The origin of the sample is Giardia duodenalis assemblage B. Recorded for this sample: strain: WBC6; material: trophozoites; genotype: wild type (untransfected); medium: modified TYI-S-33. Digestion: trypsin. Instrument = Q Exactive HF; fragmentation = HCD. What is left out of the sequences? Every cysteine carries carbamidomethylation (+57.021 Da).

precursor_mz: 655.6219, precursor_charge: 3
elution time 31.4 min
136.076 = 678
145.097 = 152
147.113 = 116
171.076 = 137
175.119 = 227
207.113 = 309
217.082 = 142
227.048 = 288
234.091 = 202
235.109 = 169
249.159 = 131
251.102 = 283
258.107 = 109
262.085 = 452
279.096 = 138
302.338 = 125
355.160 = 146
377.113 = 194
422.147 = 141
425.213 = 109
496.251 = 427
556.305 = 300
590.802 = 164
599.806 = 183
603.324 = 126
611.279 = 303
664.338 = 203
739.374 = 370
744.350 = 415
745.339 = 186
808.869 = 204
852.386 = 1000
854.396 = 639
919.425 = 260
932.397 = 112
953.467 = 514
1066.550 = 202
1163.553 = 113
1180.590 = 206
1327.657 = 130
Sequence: TCSECFNLVDKDAYSR
Reliability: 0.99
Modifications: only the fixed ones; Elemental formula: C81H125N23O30S2; Bond coverage: 14 of 15; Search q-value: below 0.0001; Precursor neutral mass: 1963.844 Da; Order not fixed by the main ion series: Y14-S15
Ions assigned:
immonium Y 136.076
y1 175.119
internal-AY-CO 207.113
internal-SE 217.082
a2 234.091
internal-AY 235.109
internal-YS 251.102
b2 262.085
internal-CSE 377.113
internal-CFN 422.147
y3 425.213
y4 496.251
y10++ 590.802
y5 611.279
y11++ 664.338
y6 739.374
y12++ 744.350
y13++ 808.869
y14++ 852.386
y7 854.396
y15++ 932.397
y8 953.467
y9 1066.550
y10-NH3 1163.553
y10 1180.590
y11 1327.657